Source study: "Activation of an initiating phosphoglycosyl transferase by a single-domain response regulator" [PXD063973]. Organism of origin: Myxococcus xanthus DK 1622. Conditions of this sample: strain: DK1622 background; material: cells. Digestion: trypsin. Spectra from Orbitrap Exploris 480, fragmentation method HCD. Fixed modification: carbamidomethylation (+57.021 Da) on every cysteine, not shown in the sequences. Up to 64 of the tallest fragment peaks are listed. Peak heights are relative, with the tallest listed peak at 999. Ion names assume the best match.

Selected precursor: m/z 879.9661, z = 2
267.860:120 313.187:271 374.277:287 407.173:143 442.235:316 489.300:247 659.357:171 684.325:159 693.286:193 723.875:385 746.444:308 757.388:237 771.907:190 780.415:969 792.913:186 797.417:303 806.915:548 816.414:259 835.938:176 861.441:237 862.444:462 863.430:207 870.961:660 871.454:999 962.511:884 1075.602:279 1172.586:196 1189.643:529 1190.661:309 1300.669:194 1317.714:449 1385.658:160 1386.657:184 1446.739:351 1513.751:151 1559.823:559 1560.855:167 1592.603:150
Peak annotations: [(374.28, "y3"), (489.30, "y4"), (746.44, "y6"), (962.51, "y8"), (1075.60, "y9"), (1189.64, "y10"), (1317.71, "y11"), (659.36, "y11^2"), (1446.74, "y12"), (723.88, "y12^2"), (1559.82, "y13"), (780.42, "y13^2"), (313.19, "b3"), (442.24, "b4"), (684.33, "b6"), (797.42, "b7"), (1385.66, "b12"), (1513.75, "b13"), (757.39, "b13^2"), (806.92, "b14^2"), (1300.67, "y11-17"), (771.91, "y13-17^2"), (835.94, "y14-17^2"), (870.96, "precursor-18^2"), (871.45, "precursor-17^2"), (1386.66, "b12 13C")]
Sequence: AQLEQNITDEKDKVK
Confidence: secure, 99%
Modified residues: none; Monoisotopic mass: 1757.9159 Da; Mass error: +1.0 ppm; Cleavages seen: 11 of 14; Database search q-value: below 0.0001; Taxon: Myxococcus xanthus